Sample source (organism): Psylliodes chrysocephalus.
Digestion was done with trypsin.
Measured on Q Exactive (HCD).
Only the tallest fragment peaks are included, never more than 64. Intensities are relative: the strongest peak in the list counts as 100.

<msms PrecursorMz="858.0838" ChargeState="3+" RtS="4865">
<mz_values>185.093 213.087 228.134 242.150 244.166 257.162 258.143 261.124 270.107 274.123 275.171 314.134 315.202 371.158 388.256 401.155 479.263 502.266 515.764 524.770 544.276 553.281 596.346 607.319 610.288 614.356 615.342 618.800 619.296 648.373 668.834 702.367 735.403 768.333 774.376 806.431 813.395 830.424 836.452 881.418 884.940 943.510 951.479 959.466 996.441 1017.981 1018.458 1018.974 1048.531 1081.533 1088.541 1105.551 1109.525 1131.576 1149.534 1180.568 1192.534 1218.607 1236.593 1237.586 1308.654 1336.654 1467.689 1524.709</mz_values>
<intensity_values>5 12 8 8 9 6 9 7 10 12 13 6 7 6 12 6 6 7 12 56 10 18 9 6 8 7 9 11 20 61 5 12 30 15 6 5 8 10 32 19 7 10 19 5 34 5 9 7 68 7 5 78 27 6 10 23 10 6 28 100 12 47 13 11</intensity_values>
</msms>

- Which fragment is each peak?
  275.171 y2+; 388.256 y3+; 648.373 y5+; 735.403 y6+; 836.452 y7+; 951.479 y8+; 1048.531 y9+; 524.770 y9++; 1105.551 y10+; 553.281 y10++; 1236.593 y11+; 618.800 y11++; 768.333 b6+; 881.418 b7+; 996.441 b8+; 1109.525 b9+; 1180.568 b10+; 1237.586 b11+; 619.296 b11++; 1336.654 b12+; 668.834 b12++; 1467.689 b13+; 1524.709 b14+; 1149.534 b21++; 257.162 y2-H2O+; 258.143 y2-NH3+; 515.764 y9-H2O++; 544.276 y10-H2O++; 610.288 b11-H2O++; 1081.533 a9+; 1308.654 a12+; 185.093 int SP; 213.087 int PD; 228.134 int AGV; 242.150 int LQ; 261.124 int PY; 270.107 int GPD; 314.134 int PDT; 371.158 int GPDT; 479.263 int LHLD; 502.266 int PYLQ

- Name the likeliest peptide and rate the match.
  {"DTDWLHLDIAGVMGPDTSPYLQK": 0.99}

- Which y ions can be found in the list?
  y2, y3, y5, y6, y7, y8, y9, y10 and y11.

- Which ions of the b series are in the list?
  b6, b7, b8, b9, b10, b11, b12, b13, b14 and b21.

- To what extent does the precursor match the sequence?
  Since the calculated m/z is 858.0845, the error works out to -0.8 ppm.

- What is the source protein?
  Cytosol aminopeptidase (PSYICH_LOCUS6990, A0A9P0CPN5), residues 471 to 493.